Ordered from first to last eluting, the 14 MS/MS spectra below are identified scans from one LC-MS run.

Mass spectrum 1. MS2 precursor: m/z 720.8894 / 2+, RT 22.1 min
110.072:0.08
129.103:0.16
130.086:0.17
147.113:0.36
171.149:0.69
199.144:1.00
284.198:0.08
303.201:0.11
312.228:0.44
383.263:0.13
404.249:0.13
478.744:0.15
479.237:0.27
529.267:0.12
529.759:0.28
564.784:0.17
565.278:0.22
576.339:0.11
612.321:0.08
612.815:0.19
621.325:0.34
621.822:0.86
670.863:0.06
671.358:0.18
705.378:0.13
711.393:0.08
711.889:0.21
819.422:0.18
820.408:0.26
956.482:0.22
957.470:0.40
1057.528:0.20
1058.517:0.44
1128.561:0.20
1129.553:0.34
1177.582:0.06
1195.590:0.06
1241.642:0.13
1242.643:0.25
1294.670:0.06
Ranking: {"VVLATHN[Deamidated]ETATGVK": "fairly high, 95%"}
Error: +1.6 ppm; Matched intensity: 80%; Order taken from the database: T9-A10
Labelled peaks:
110.072:0.08 "immonium H"
129.103:0.16 "y1-H2O"
130.086:0.17 "y1-NH3"
147.113:0.36 "y1"
171.149:0.69 "a2"
199.144:1.00 "b2"
284.198:0.08 "internal VLA"
303.201:0.11 "y3"
312.228:0.44 "b3"
383.263:0.13 "b4"
404.249:0.13 "y4"
478.744:0.15 "?"
479.237:0.27 "y9(2+)"
529.267:0.12 "?"
529.759:0.28 "y10(2+)"
564.784:0.17 "?"
565.278:0.22 "y11(2+)"
576.339:0.11 "y6"
612.321:0.08 "?"
612.815:0.19 "y12-H2O(2+)"
621.325:0.34 "?"
621.822:0.86 "y12(2+)"
670.863:0.06 "?"
671.358:0.18 "y13(2+)"
705.378:0.13 "y7"
711.393:0.08 "?"
711.889:0.21 "p-H2O(2+)"
819.422:0.18 "?"
820.408:0.26 "y8"
956.482:0.22 "?"
957.470:0.40 "y9"
1057.528:0.20 "?"
1058.517:0.44 "y10"
1128.561:0.20 "?"
1129.553:0.34 "y11"
1177.582:0.06 "b12-H2O"
1195.590:0.06 "b12"
1241.642:0.13 "?"
1242.643:0.25 "y12"
1294.670:0.06 "b13"

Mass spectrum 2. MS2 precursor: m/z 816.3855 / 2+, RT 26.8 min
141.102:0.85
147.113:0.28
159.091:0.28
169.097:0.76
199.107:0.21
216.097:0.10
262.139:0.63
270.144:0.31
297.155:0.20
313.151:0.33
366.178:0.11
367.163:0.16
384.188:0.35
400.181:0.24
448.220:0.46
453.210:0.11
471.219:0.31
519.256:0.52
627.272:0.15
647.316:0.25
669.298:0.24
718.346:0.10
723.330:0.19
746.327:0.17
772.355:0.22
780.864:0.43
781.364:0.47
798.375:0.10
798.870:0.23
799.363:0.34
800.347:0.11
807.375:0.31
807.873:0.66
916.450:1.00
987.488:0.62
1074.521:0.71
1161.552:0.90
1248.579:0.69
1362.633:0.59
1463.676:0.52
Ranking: {"APTNSSSATPAQAWDK": "high, 99%"}
Error: -1.4 ppm; Matched intensity: 97%; Order taken from the database: T9-P10
Labelled peaks:
141.102:0.85 "a2"
147.113:0.28 "y1"
159.091:0.28 "immonium W"
169.097:0.76 "b2"
199.107:0.21 "internal PT"
216.097:0.10 "internal TN"
262.139:0.63 "y2"
270.144:0.31 "b3"
297.155:0.20 "internal PAQ"
313.151:0.33 "internal PTN"
366.178:0.11 "b4-H2O"
367.163:0.16 "b4-NH3"
384.188:0.35 "b4"
400.181:0.24 "internal PTNS"
448.220:0.46 "y3"
453.210:0.11 "b5-H2O"
471.219:0.31 "b5"
519.256:0.52 "y4"
627.272:0.15 "b7-H2O"
647.316:0.25 "y5"
669.298:0.24 "internal PAQAWD"
718.346:0.10 "y6"
723.330:0.19 "y14-H2O(2+)"
746.327:0.17 "?"
772.355:0.22 "y15-NH3(2+)"
780.864:0.43 "y15(2+)"
781.364:0.47 "y15(2+) isotope"
798.375:0.10 "y7-NH3"
798.870:0.23 "?"
799.363:0.34 "b9-H2O"
800.347:0.11 "b9-NH3"
807.375:0.31 "p-H2O(2+)"
807.873:0.66 "p-NH3(2+)"
916.450:1.00 "y8"
987.488:0.62 "y9"
1074.521:0.71 "y10"
1161.552:0.90 "y11"
1248.579:0.69 "y12"
1362.633:0.59 "y13"
1463.676:0.52 "y14"

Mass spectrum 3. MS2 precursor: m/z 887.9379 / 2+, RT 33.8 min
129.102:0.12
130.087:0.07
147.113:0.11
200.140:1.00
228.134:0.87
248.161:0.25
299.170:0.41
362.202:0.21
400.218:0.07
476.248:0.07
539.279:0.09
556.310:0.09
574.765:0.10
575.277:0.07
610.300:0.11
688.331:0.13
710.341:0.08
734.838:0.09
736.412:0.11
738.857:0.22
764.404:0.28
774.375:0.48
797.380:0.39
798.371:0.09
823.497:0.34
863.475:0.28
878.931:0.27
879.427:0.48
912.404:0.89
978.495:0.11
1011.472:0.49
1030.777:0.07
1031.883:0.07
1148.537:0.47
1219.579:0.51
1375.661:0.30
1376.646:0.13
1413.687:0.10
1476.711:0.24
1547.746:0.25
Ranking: {"NIATGVAHVN[Deamidated]SSFNNTK": "high, 99%"}
Error: -1.9 ppm; Matched intensity: 91%; Order taken from the database: N1-I2, G5-V6, S12-F13
Labelled peaks:
129.102:0.12 "y1-H2O"
130.087:0.07 "y1-NH3"
147.113:0.11 "y1"
200.140:1.00 "a2"
228.134:0.87 "b2"
248.161:0.25 "y2"
299.170:0.41 "b3"
362.202:0.21 "y3"
400.218:0.07 "b4"
476.248:0.07 "y4"
539.279:0.09 "b6-NH3"
556.310:0.09 "b6"
574.765:0.10 "y10(2+)"
575.277:0.07 "?"
610.300:0.11 "?"
688.331:0.13 "y13(2+)"
710.341:0.08 "y6"
734.838:0.09 "?"
736.412:0.11 "a8"
738.857:0.22 "y14(2+)"
764.404:0.28 "b8"
774.375:0.48 "y15(2+)"
797.380:0.39 "y7"
798.371:0.09 "?"
823.497:0.34 "?"
863.475:0.28 "b9"
878.931:0.27 "p-H2O(2+)"
879.427:0.48 "p-NH3(2+)"
912.404:0.89 "y8"
978.495:0.11 "b10"
1011.472:0.49 "y9"
1030.777:0.07 "?"
1031.883:0.07 "?"
1148.537:0.47 "y10"
1219.579:0.51 "y11"
1375.661:0.30 "y13"
1376.646:0.13 "?"
1413.687:0.10 "b14"
1476.711:0.24 "y14"
1547.746:0.25 "y15"

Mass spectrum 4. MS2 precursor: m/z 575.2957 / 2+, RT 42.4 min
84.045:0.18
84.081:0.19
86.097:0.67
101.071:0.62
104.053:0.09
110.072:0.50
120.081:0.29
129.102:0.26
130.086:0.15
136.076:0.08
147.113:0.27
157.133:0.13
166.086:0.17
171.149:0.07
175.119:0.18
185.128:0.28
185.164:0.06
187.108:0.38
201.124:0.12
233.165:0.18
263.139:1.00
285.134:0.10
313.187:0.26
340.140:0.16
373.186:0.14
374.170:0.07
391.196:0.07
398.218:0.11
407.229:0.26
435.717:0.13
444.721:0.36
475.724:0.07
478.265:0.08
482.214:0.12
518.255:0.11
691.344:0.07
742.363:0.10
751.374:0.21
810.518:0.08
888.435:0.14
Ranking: {"IFHSWAPYK with an M+1 precursor": "fairly high, 85%", "LFHGWTPYK with an M+1 precursor": "very low, 5%"}
Matched intensity: 50%; Order taken from the database: S4-W5, P7-Y8
Labelled peaks (best match):
84.045:0.18 "?"
84.081:0.19 "immonium K-NH3"
86.097:0.67 "immonium L/I"
101.071:0.62 "?"
104.053:0.09 "?"
110.072:0.50 "immonium H"
120.081:0.29 "immonium F"
129.102:0.26 "y1-H2O"
130.086:0.15 "y1-NH3"
136.076:0.08 "immonium Y"
147.113:0.27 "y1"
157.133:0.13 "?"
166.086:0.17 "?"
171.149:0.07 "?"
175.119:0.18 "?"
185.128:0.28 "?"
185.164:0.06 "?"
187.108:0.38 "?"
201.124:0.12 "?"
233.165:0.18 "a2"
263.139:1.00 "?"
285.134:0.10 "internal FH"
313.187:0.26 "?"
340.140:0.16 "?"
373.186:0.14 "?"
374.170:0.07 "?"
391.196:0.07 "?"
398.218:0.11 "b3"
407.229:0.26 "y3"
435.717:0.13 "y7-H2O(2+)"
444.721:0.36 "y7(2+)"
475.724:0.07 "?"
478.265:0.08 "y4"
482.214:0.12 "internal HSWA"
518.255:0.11 "y8(2+)"
691.344:0.07 "?"
742.363:0.10 "b6"
751.374:0.21 "y6"
810.518:0.08 "?"
888.435:0.14 "y7"

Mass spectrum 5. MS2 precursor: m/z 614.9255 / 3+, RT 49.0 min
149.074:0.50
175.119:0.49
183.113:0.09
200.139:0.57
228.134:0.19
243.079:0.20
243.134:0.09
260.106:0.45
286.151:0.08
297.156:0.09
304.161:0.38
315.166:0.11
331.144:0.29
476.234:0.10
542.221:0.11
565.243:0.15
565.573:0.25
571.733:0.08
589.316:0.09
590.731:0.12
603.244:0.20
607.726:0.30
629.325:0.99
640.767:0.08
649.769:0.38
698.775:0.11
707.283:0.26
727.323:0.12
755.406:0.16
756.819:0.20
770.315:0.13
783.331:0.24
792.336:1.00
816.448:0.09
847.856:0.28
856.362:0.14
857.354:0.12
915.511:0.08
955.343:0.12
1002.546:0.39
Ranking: {"MQAVDTNPGFDPVEER with a calcium ion in place of two protons (+37.947 Da) (unlocalised)": "fairly high, 90%"}
Labelled peaks:
149.074:0.50 "?"
175.119:0.49 "y1"
183.113:0.09 "?"
200.139:0.57 "?"
228.134:0.19 "?"
243.079:0.20 "b2-NH3"
243.134:0.09 "?"
260.106:0.45 "b2"
286.151:0.08 "y2-H2O"
297.156:0.09 "?"
304.161:0.38 "y2"
315.166:0.11 "y5(2+)"
331.144:0.29 "b3"
476.234:0.10 "?"
542.221:0.11 "y9(2+)"
565.243:0.15 "?"
565.573:0.25 "?"
571.733:0.08 "?"
589.316:0.09 "?"
590.731:0.12 "y10-NH3(2+)"
603.244:0.20 "?"
607.726:0.30 "?"
629.325:0.99 "y5"
640.767:0.08 "y11-H2O(2+)"
649.769:0.38 "y11(2+)"
698.775:0.11 "y12-NH3(2+)"
707.283:0.26 "y12(2+)"
727.323:0.12 "?"
755.406:0.16 "?"
756.819:0.20 "y13(2+)"
770.315:0.13 "?"
783.331:0.24 "y14-H2O(2+)"
792.336:1.00 "y14(2+)"
816.448:0.09 "?"
847.856:0.28 "y15-NH3(2+)"
856.362:0.14 "y15(2+)"
857.354:0.12 "?"
915.511:0.08 "?"
955.343:0.12 "?"
1002.546:0.39 "?"

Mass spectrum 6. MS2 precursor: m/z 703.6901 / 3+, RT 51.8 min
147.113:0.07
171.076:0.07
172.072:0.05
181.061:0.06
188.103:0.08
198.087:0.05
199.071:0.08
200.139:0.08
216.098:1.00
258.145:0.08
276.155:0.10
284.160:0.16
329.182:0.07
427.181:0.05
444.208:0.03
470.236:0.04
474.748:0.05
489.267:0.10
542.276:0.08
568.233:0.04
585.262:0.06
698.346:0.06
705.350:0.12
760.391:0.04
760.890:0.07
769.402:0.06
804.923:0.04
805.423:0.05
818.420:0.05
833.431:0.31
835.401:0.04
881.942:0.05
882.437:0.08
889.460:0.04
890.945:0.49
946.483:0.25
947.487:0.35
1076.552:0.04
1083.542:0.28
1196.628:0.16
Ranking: {"TNIDGAQNVIHGAITN[Deamidated]NVEK": "fairly high, 90%"}
Error: -0.6 ppm; Matched intensity: 82%; Order taken from the database: T1-N2, Q7-V9, I14-N16, N17-V18
Labelled peaks:
147.113:0.07 "y1"
171.076:0.07 "?"
172.072:0.05 "?"
181.061:0.06 "?"
188.103:0.08 "a2"
198.087:0.05 "b2-H2O"
199.071:0.08 "b2-NH3"
200.139:0.08 "?"
216.098:1.00 "b2"
258.145:0.08 "y2-H2O"
276.155:0.10 "y2"
284.160:0.16 "?"
329.182:0.07 "b3"
427.181:0.05 "b4-NH3"
444.208:0.03 "b4"
470.236:0.04 "?"
474.748:0.05 "?"
489.267:0.10 "y4"
542.276:0.08 "y10(2+)"
568.233:0.04 "?"
585.262:0.06 "?"
698.346:0.06 "?"
705.350:0.12 "?"
760.391:0.04 "y14-H2O(2+)"
760.890:0.07 "y14-NH3(2+)"
769.402:0.06 "y14(2+)"
804.923:0.04 "y15(2+)"
805.423:0.05 "y15(2+) isotope"
818.420:0.05 "y7"
833.431:0.31 "y16(2+)"
835.401:0.04 "?"
881.942:0.05 "y17-H2O(2+)"
882.437:0.08 "y17-NH3(2+)"
889.460:0.04 "y8"
890.945:0.49 "y17(2+)"
946.483:0.25 "y9"
947.487:0.35 "y18(2+)"
1076.552:0.04 "?"
1083.542:0.28 "y10"
1196.628:0.16 "y11"

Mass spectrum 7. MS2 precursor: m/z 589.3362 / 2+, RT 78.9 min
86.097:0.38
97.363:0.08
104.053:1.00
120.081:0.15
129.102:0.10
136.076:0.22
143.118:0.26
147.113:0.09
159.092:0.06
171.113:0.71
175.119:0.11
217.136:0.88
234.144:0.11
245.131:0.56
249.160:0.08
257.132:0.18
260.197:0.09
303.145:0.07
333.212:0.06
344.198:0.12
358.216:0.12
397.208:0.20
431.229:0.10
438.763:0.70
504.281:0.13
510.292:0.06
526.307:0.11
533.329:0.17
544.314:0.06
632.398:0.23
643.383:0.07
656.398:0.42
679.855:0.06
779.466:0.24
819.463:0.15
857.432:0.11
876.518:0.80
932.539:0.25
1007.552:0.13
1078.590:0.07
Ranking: {"VAMPFVSIVSK": "high, 99%"}
Error: +0.2 ppm; Matched intensity: 60%; Order taken from the database: S7-I8
Labelled peaks:
86.097:0.38 "immonium L/I"
97.363:0.08 "?"
104.053:1.00 "immonium M"
120.081:0.15 "immonium F"
129.102:0.10 "y1-H2O"
136.076:0.22 "?"
143.118:0.26 "a2"
147.113:0.09 "y1"
159.092:0.06 "?"
171.113:0.71 "b2"
175.119:0.11 "?"
217.136:0.88 "?"
234.144:0.11 "y2"
245.131:0.56 "?"
249.160:0.08 "?"
257.132:0.18 "?"
260.197:0.09 "?"
303.145:0.07 "?"
333.212:0.06 "y3"
344.198:0.12 "internal PFV"
358.216:0.12 "?"
397.208:0.20 "?"
431.229:0.10 "internal PFVS"
438.763:0.70 "y8(2+)"
504.281:0.13 "y9(2+)"
510.292:0.06 "?"
526.307:0.11 "?"
533.329:0.17 "y5"
544.314:0.06 "internal PFVSI"
632.398:0.23 "y6"
643.383:0.07 "internal PFVSIV"
656.398:0.42 "?"
679.855:0.06 "?"
779.466:0.24 "y7"
819.463:0.15 "?"
857.432:0.11 "?"
876.518:0.80 "y8"
932.539:0.25 "?"
1007.552:0.13 "y9"
1078.590:0.07 "y10"

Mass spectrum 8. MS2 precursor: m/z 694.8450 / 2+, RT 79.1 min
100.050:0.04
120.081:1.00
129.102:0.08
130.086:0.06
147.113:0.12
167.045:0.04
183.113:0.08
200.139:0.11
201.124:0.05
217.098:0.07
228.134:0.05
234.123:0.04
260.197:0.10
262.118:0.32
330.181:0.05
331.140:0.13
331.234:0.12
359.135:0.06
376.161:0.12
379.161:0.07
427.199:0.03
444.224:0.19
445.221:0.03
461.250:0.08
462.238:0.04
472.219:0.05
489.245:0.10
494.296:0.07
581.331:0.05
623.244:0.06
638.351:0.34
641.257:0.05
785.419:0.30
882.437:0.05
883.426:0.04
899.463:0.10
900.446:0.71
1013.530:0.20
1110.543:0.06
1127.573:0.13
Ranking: {"GGFNLN[Deamidated]FGSYALK": "high, 99%"}
Error: -1.3 ppm; Matched intensity: 82%; Order taken from the database: G1-F3
Labelled peaks:
100.050:0.04 "?"
120.081:1.00 "immonium F"
129.102:0.08 "y1-H2O"
130.086:0.06 "y1-NH3"
147.113:0.12 "y1"
167.045:0.04 "?"
183.113:0.08 "?"
200.139:0.11 "internal NL-CO"
201.124:0.05 "?"
217.098:0.07 "?"
228.134:0.05 "internal NL"
234.123:0.04 "a3"
260.197:0.10 "y2"
262.118:0.32 "b3"
330.181:0.05 "?"
331.140:0.13 "?"
331.234:0.12 "y3"
359.135:0.06 "b4-NH3"
376.161:0.12 "b4"
379.161:0.07 "internal GSYA"
427.199:0.03 "?"
444.224:0.19 "?"
445.221:0.03 "?"
461.250:0.08 "a5"
462.238:0.04 "?"
472.219:0.05 "b5-NH3"
489.245:0.10 "b5"
494.296:0.07 "y4"
581.331:0.05 "y5"
623.244:0.06 "?"
638.351:0.34 "y6"
641.257:0.05 "?"
785.419:0.30 "y7"
882.437:0.05 "y8-H2O"
883.426:0.04 "y8-NH3"
899.463:0.10 "?"
900.446:0.71 "y8"
1013.530:0.20 "y9"
1110.543:0.06 "y10-NH3"
1127.573:0.13 "y10"

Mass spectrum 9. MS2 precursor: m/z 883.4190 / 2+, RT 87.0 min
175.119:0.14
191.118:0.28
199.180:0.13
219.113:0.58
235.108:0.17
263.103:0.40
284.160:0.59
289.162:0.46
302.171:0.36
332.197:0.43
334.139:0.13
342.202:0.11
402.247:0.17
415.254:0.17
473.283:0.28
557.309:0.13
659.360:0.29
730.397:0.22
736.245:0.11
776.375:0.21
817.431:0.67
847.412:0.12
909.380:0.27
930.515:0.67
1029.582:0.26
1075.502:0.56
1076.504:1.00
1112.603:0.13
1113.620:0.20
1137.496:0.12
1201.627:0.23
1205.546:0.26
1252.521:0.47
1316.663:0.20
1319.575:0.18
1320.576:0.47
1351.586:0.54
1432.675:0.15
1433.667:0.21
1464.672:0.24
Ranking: {"FDADDGDVLSAWALGGR with an M+1 precursor": "fairly high, 90%"}
Matched intensity: 36%; Order taken from the database: F1-D2, G6-D7
Labelled peaks:
175.119:0.14 "y1"
191.118:0.28 "?"
199.180:0.13 "?"
219.113:0.58 "?"
235.108:0.17 "a2"
263.103:0.40 "b2"
284.160:0.59 "?"
289.162:0.46 "y3"
302.171:0.36 "?"
332.197:0.43 "?"
334.139:0.13 "b3"
342.202:0.11 "?"
402.247:0.17 "y4"
415.254:0.17 "?"
473.283:0.28 "y5"
557.309:0.13 "?"
659.360:0.29 "y6"
730.397:0.22 "y7"
736.245:0.11 "b7"
776.375:0.21 "?"
817.431:0.67 "y8"
847.412:0.12 "?"
909.380:0.27 "?"
930.515:0.67 "y9"
1029.582:0.26 "y10"
1075.502:0.56 "?"
1076.504:1.00 "?"
1112.603:0.13 "?"
1113.620:0.20 "?"
1137.496:0.12 "?"
1201.627:0.23 "y12"
1205.546:0.26 "?"
1252.521:0.47 "?"
1316.663:0.20 "y13"
1319.575:0.18 "?"
1320.576:0.47 "?"
1351.586:0.54 "?"
1432.675:0.15 "?"
1433.667:0.21 "?"
1464.672:0.24 "?"

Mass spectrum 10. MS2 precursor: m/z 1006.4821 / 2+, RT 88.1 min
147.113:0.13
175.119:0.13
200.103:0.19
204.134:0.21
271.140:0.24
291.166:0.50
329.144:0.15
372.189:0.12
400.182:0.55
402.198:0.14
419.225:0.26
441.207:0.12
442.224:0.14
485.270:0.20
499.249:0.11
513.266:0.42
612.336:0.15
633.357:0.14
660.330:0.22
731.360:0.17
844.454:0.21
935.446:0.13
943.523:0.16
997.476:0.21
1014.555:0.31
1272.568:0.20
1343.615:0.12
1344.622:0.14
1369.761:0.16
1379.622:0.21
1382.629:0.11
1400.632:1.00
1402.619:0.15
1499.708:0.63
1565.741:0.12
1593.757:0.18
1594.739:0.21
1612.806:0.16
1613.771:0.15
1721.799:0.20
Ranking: {"AAGAEIVGAEDLMETIQSGK plus a sodium ion in place of a proton (+21.982 Da), site not determined": "fairly high, 90%"}
Labelled peaks:
147.113:0.13 "y1"
175.119:0.13 "?"
200.103:0.19 "b3"
204.134:0.21 "y2"
271.140:0.24 "b4"
291.166:0.50 "y3"
329.144:0.15 "internal AGAE"
372.189:0.12 "a5"
400.182:0.55 "b5"
402.198:0.14 "y4-NH3"
419.225:0.26 "y4"
441.207:0.12 "?"
442.224:0.14 "?"
485.270:0.20 "a6"
499.249:0.11 "?"
513.266:0.42 "b6"
612.336:0.15 "b7"
633.357:0.14 "y6"
660.330:0.22 "?"
731.360:0.17 "?"
844.454:0.21 "?"
935.446:0.13 "y18(2+)"
943.523:0.16 "?"
997.476:0.21 "p-H2O(2+)"
1014.555:0.31 "?"
1272.568:0.20 "y11"
1343.615:0.12 "y12"
1344.622:0.14 "y12 isotope"
1369.761:0.16 "?"
1379.622:0.21 "b14"
1382.629:0.11 "y13-H2O"
1400.632:1.00 "y13"
1402.619:0.15 "?"
1499.708:0.63 "y14"
1565.741:0.12 "a16"
1593.757:0.18 "b16"
1594.739:0.21 "?"
1612.806:0.16 "?"
1613.771:0.15 "?"
1721.799:0.20 "b17"

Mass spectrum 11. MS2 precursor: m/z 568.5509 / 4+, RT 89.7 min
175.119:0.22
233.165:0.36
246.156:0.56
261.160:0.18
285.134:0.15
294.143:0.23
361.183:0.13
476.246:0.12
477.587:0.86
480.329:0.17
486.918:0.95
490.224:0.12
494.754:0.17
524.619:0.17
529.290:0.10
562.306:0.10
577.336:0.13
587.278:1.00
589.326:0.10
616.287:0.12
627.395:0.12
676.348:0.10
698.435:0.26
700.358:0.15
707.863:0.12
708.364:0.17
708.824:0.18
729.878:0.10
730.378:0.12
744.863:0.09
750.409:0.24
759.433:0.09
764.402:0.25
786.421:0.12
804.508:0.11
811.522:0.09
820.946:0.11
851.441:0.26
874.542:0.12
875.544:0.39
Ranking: {"RPIIFALANPTPEILPEDAR + a calcium ion in place of two protons (+37.947 Da) (site open)": "fairly high, 90%"}
Labelled peaks:
175.119:0.22 "y1"
233.165:0.36 "?"
246.156:0.56 "y2"
261.160:0.18 "?"
285.134:0.15 "y5-H2O(2+)"
294.143:0.23 "y5(2+)"
361.183:0.13 "y3"
476.246:0.12 "?"
477.587:0.86 "?"
480.329:0.17 "b4"
486.918:0.95 "?"
490.224:0.12 "y4"
494.754:0.17 "?"
524.619:0.17 "?"
529.290:0.10 "?"
562.306:0.10 "?"
577.336:0.13 "?"
587.278:1.00 "y5"
589.326:0.10 "?"
616.287:0.12 "?"
627.395:0.12 "b5"
676.348:0.10 "?"
698.435:0.26 "b6"
700.358:0.15 "y6"
707.863:0.12 "?"
708.364:0.17 "?"
708.824:0.18 "?"
729.878:0.10 "b13(2+)"
730.378:0.12 "b13(2+) isotope"
744.863:0.09 "?"
750.409:0.24 "?"
759.433:0.09 "?"
764.402:0.25 "?"
786.421:0.12 "b14(2+)"
804.508:0.11 "?"
811.522:0.09 "b7"
820.946:0.11 "?"
851.441:0.26 "?"
874.542:0.12 "?"
875.544:0.39 "?"

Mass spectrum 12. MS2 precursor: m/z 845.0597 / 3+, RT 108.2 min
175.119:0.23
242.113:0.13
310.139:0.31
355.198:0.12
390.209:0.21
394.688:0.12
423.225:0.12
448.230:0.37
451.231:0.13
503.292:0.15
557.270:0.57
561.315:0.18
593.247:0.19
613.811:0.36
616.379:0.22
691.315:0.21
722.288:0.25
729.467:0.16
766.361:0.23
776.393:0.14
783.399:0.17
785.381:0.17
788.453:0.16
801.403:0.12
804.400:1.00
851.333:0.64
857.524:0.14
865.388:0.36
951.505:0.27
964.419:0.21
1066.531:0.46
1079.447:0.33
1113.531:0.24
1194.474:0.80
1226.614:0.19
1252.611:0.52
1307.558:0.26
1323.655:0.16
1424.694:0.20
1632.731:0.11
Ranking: {"PGGVHQDLPPDLLDDIEEWCER": "fairly high, 90%"}
Labelled peaks:
175.119:0.23 "y1"
242.113:0.13 "?"
310.139:0.31 "internal PPD"
355.198:0.12 "?"
390.209:0.21 "?"
394.688:0.12 "?"
423.225:0.12 "internal DLPP"
448.230:0.37 "b5"
451.231:0.13 "b9(2+)"
503.292:0.15 "?"
557.270:0.57 "b11(2+)"
561.315:0.18 "?"
593.247:0.19 "y4"
613.811:0.36 "b12(2+)"
616.379:0.22 "?"
691.315:0.21 "b7"
722.288:0.25 "y5"
729.467:0.16 "?"
766.361:0.23 "?"
776.393:0.14 "?"
783.399:0.17 "?"
785.381:0.17 "b15(2+)"
788.453:0.16 "?"
801.403:0.12 "?"
804.400:1.00 "b8"
851.333:0.64 "y6"
857.524:0.14 "?"
865.388:0.36 "y14(2+)"
951.505:0.27 "?"
964.419:0.21 "y7"
1066.531:0.46 "?"
1079.447:0.33 "y8"
1113.531:0.24 "b11"
1194.474:0.80 "y9"
1226.614:0.19 "b12"
1252.611:0.52 "?"
1307.558:0.26 "y10"
1323.655:0.16 "?"
1424.694:0.20 "?"
1632.731:0.11 "y13"

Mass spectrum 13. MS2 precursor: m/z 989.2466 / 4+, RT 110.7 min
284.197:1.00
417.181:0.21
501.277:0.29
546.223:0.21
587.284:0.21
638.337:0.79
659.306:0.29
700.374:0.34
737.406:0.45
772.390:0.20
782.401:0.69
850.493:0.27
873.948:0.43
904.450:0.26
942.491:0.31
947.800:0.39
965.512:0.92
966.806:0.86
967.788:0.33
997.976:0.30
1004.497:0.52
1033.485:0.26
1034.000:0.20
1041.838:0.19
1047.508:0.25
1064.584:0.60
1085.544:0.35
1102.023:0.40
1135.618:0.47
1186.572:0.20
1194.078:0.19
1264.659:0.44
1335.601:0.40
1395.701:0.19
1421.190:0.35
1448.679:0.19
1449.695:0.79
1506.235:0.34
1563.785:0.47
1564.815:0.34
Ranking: {"VAILGDMLELGPDEIALHAGMAGDPAMEAVDLVHTAGPR with an M+1 precursor": "high, 99%"}
Matched intensity: 77%; Order taken from the database: V1-I3, L4-M7, P12-I15, A16-L17, G20-D24, P25-A26, T35-R39
Labelled peaks:
284.197:1.00 "b3"
417.181:0.21 "internal LGDM"
501.277:0.29 "y5"
546.223:0.21 "?"
587.284:0.21 "?"
638.337:0.79 "y6"
659.306:0.29 "?"
700.374:0.34 "b7"
737.406:0.45 "y7"
772.390:0.20 "?"
782.401:0.69 "y15(2+)"
850.493:0.27 "y8"
873.948:0.43 "?"
904.450:0.26 "?"
942.491:0.31 "b9"
947.800:0.39 "y28(3+)"
965.512:0.92 "y9"
966.806:0.86 "y29(3+)"
967.788:0.33 "?"
997.976:0.30 "y20(2+)"
1004.497:0.52 "y30(3+)"
1033.485:0.26 "y21(2+)"
1034.000:0.20 "?"
1041.838:0.19 "?"
1047.508:0.25 "y31(3+)"
1064.584:0.60 "y10"
1085.544:0.35 "?"
1102.023:0.40 "y22(2+)"
1135.618:0.47 "y11"
1186.572:0.20 "b24-H2O(2+)"
1194.078:0.19 "y24(2+)"
1264.659:0.44 "y12"
1335.601:0.40 "?"
1395.701:0.19 "y13"
1421.190:0.35 "y28(2+)"
1448.679:0.19 "?"
1449.695:0.79 "y29(2+)"
1506.235:0.34 "y30(2+)"
1563.785:0.47 "y15"
1564.815:0.34 "?"

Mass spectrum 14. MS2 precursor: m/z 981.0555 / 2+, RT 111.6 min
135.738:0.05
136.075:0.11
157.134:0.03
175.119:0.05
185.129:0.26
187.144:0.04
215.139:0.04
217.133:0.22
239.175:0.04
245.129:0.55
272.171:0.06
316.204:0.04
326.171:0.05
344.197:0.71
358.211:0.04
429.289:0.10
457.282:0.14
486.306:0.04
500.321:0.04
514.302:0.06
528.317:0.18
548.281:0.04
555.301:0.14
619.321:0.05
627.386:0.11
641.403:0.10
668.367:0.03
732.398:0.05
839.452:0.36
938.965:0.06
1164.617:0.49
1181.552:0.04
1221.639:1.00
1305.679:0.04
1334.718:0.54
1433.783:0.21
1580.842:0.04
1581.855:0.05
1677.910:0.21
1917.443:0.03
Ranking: {"LAVPFVIGPLN[Deamidated]GNLPWPR": "fairly high, 95%"}
Error: +1.5 ppm; Matched intensity: 85%; Order taken from the database: L1-A2, P9-N11, G12-L14, P15-W16
Labelled peaks:
135.738:0.05 "?"
136.075:0.11 "?"
157.134:0.03 "a2"
175.119:0.05 "y1"
185.129:0.26 "b2"
187.144:0.04 "?"
215.139:0.04 "?"
217.133:0.22 "internal PF-CO"
239.175:0.04 "?"
245.129:0.55 "internal PF"
272.171:0.06 "y2"
316.204:0.04 "?"
326.171:0.05 "internal PLN[Deamidated]"
344.197:0.71 "internal VPF"
358.211:0.04 "?"
429.289:0.10 "?"
457.282:0.14 "internal PFVI"
486.306:0.04 "?"
500.321:0.04 "a5"
514.302:0.06 "internal PFVIG"
528.317:0.18 "b5"
548.281:0.04 "?"
555.301:0.14 "y4"
619.321:0.05 "?"
627.386:0.11 "b6"
641.403:0.10 "?"
668.367:0.03 "?"
732.398:0.05 "?"
839.452:0.36 "y7"
938.965:0.06 "?"
1164.617:0.49 "y10"
1181.552:0.04 "?"
1221.639:1.00 "y11"
1305.679:0.04 "?"
1334.718:0.54 "y12"
1433.783:0.21 "y13"
1580.842:0.04 "y14"
1581.855:0.05 "y14 isotope"
1677.910:0.21 "y15"
1917.443:0.03 "?"

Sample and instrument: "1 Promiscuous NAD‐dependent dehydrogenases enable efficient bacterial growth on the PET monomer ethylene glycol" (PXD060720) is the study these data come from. Derived from Paracoccus denitrificans SD1. Sample conditions: material: cells. Enzyme used for proteolysis: trypsin. The instrument in this experiment was Orbitrap Exploris 480; ions were fragmented by HCD.